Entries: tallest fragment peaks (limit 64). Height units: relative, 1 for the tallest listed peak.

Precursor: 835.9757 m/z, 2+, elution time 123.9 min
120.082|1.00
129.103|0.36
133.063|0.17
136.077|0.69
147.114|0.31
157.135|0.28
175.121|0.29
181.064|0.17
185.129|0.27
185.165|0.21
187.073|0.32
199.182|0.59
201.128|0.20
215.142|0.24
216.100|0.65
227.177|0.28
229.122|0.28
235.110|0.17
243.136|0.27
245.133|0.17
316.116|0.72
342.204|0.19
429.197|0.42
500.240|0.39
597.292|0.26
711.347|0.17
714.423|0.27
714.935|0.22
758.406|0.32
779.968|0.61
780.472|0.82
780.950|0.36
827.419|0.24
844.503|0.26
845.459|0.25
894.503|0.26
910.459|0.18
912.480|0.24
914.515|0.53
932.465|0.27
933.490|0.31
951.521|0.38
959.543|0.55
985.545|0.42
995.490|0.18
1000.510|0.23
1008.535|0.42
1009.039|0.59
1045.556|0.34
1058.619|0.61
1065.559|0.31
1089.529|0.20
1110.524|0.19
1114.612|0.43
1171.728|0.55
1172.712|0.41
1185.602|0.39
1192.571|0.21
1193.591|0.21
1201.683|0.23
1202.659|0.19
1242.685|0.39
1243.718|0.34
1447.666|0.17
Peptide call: ADELALVDVLEDKLK (50%) or ADELALVDVIEDKLK (50%)
I/L variants: identical fragment masses.
Precursor neutral mass: 1669.937 Da
Assigned peaks (first sequence):
120.082|1.00 = n/a
129.103|0.36 = y1-H2O
133.063|0.17 = n/a
136.077|0.69 = n/a
147.114|0.31 = y1
157.135|0.28 = n/a
175.121|0.29 = n/a
181.064|0.17 = n/a
185.129|0.27 = n/a
185.165|0.21 = n/a
187.073|0.32 = b2
199.182|0.59 = n/a
201.128|0.20 = n/a
215.142|0.24 = n/a
216.100|0.65 = n/a
227.177|0.28 = n/a
229.122|0.28 = n/a
235.110|0.17 = n/a
243.136|0.27 = n/a
245.133|0.17 = n/a
316.116|0.72 = b3
342.204|0.19 = n/a
429.197|0.42 = b4
500.240|0.39 = b5
597.292|0.26 = n/a
711.347|0.17 = n/a
714.423|0.27 = n/a
714.935|0.22 = n/a
758.406|0.32 = n/a
779.968|0.61 = n/a
780.472|0.82 = n/a
780.950|0.36 = n/a
827.419|0.24 = b8
844.503|0.26 = n/a
845.459|0.25 = n/a
894.503|0.26 = n/a
910.459|0.18 = n/a
912.480|0.24 = n/a
914.515|0.53 = n/a
932.465|0.27 = n/a
933.490|0.31 = n/a
951.521|0.38 = n/a
959.543|0.55 = y8
985.545|0.42 = n/a
995.490|0.18 = n/a
1000.510|0.23 = n/a
1008.535|0.42 = n/a
1009.039|0.59 = n/a
1045.556|0.34 = n/a
1058.619|0.61 = y9
1065.559|0.31 = n/a
1089.529|0.20 = n/a
1110.524|0.19 = n/a
1114.612|0.43 = n/a
1171.728|0.55 = n/a
1172.712|0.41 = n/a
1185.602|0.39 = n/a
1192.571|0.21 = n/a
1193.591|0.21 = n/a
1201.683|0.23 = n/a
1202.659|0.19 = n/a
1242.685|0.39 = n/a
1243.718|0.34 = n/a
1447.666|0.17 = n/a

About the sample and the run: The sample material stems from Homo sapiens. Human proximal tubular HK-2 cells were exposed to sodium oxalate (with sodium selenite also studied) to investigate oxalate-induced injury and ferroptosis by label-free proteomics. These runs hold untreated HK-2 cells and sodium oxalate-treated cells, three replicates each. Experimental condition: strain: HK-2; material: cells. Proteins were digested with trypsin. The instrument in this experiment was Q Exactive; ions were fragmented by HCD.